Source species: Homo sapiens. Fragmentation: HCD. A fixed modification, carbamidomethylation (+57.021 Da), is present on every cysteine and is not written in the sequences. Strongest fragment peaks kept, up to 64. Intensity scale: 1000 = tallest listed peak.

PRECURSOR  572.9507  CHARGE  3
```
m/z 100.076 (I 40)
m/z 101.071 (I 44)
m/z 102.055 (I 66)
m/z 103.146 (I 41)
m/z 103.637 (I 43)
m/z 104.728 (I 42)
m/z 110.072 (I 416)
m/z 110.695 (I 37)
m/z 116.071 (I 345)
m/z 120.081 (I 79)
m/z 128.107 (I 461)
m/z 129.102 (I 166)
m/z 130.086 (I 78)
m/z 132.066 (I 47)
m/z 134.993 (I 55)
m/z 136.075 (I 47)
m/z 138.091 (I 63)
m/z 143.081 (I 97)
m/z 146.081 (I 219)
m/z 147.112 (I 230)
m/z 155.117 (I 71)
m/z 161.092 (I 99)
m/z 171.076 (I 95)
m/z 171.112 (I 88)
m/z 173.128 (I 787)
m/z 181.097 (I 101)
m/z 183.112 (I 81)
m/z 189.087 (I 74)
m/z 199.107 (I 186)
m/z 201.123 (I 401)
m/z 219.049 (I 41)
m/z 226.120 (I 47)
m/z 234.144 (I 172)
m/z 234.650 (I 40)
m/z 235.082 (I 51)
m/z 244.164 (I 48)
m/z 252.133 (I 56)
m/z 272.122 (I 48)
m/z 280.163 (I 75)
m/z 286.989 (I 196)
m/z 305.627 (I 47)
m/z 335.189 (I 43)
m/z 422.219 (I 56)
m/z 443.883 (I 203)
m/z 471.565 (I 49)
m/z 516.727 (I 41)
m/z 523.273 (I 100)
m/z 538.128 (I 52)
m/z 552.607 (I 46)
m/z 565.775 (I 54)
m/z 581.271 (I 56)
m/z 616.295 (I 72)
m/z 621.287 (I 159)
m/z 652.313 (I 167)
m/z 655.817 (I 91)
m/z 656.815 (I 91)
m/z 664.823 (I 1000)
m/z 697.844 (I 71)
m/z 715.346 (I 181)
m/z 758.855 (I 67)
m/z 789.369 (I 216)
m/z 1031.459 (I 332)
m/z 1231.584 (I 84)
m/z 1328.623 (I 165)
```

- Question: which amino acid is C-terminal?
  K, that is, lysine.

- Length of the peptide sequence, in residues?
  Its length is 16 residues.

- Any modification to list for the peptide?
  No reportable modification.

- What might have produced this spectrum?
  VTSTPTVNQHETSTSK
Probability: 99%

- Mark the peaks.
  101.071 → imm Q
102.055 → imm E
110.072 → imm H
129.102 → y1-18
130.086 → y1-17
147.112 → y1
161.092 → internal TS-28
171.076 → internal TS-18
171.112 → internal TP-28
173.128 → a2
181.097 → internal TP-18
183.112 → b2-18
189.087 → internal TS
199.107 → internal TP
201.123 → b2
234.144 → y2
335.189 → y3
422.219 → y4
523.273 → y5
565.775 → y10(2+)
616.295 → y11(2+)
652.313 → y6
655.817 → y12-18(2+)
664.823 → y12(2+)
715.346 → y13(2+)
758.855 → y14(2+)
789.369 → y7
1031.459 → y9
1231.584 → y11
1328.623 → y12